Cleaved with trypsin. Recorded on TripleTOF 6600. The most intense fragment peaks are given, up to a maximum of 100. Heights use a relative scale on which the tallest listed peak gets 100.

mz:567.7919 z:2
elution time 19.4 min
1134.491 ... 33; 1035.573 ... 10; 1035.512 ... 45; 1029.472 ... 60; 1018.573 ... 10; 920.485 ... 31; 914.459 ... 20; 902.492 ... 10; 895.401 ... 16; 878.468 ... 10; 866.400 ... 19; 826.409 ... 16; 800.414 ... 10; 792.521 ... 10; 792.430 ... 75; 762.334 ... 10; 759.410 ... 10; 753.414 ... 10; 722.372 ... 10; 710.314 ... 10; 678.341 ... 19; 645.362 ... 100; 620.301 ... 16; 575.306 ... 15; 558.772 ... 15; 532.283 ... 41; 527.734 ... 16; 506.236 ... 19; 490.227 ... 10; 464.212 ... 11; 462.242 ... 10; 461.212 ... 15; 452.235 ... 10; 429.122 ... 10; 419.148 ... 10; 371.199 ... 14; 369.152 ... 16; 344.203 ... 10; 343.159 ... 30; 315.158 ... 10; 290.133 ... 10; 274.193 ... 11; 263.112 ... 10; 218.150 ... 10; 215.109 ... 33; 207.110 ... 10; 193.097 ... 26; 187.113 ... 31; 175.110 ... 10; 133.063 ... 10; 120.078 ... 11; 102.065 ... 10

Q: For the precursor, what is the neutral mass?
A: It comes to 1133.569 Da, via (m/z − 1.00728) × 2.

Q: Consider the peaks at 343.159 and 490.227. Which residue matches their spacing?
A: The match is phenylalanine (F): gap 147.068, residue mass 147.068.

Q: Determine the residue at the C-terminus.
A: Lysine (K).

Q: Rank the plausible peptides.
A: {"VDQFLANEAK": "confident"}

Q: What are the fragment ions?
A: 120.078: immonium F; 218.150: y2; 343.159: b3; 452.235: y8-NH3++; 490.227: b4; 645.362: y6; 792.430: y7; 920.485: y8; 1035.512: y9

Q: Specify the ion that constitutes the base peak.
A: The signal at m/z 645.362 is annotated y6: the last 6 residues (LANEAK), charge 1+.

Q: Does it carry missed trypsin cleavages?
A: No, none.

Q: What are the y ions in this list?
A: y2, y6, y7, y8 and y9.

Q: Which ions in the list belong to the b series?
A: b3 and b4.